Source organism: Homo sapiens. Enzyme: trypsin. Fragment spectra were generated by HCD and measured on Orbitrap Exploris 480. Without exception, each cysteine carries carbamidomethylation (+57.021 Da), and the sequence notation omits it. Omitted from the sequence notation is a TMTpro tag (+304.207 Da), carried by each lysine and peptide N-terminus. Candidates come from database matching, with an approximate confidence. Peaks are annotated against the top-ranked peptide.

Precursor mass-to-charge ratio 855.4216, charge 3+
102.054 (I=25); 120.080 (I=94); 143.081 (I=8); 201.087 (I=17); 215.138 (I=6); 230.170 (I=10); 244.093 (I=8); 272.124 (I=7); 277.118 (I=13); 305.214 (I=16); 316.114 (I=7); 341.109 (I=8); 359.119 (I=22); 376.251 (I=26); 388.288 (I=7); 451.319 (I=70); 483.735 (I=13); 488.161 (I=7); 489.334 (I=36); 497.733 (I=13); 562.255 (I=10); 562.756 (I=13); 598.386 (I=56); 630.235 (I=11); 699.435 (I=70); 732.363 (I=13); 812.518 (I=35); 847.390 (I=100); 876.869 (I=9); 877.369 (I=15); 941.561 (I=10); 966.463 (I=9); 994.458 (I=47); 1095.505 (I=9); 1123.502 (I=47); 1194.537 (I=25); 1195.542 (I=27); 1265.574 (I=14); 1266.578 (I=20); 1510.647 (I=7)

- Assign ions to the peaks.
  102.054 imm(E)
120.080 imm(F)
143.081 internal AA
201.087 internal EA
215.138 internal LT
244.093 internal NE
272.124 internal EAA
277.118 internal FE
305.214 whole tag
316.114 internal AED
341.109 internal EDN-H2O
359.119 internal EDN
376.251 b(1)
451.319 y(1)
488.161 internal EDNE
489.334 b(2)
598.386 y(2)
699.435 y(3)
732.363 b(3)
812.518 y(4)
847.390 b(4)
941.561 y(5)
966.463 a(5)
994.458 b(5)
1095.505 a(6)
1123.502 b(6)
1194.537 b(7)
1195.542 b(7) iso1
1265.574 b(8)
1266.578 b(8) iso1

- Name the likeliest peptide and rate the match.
  AIY[Phospho]DFEAAEDNELTFK 99%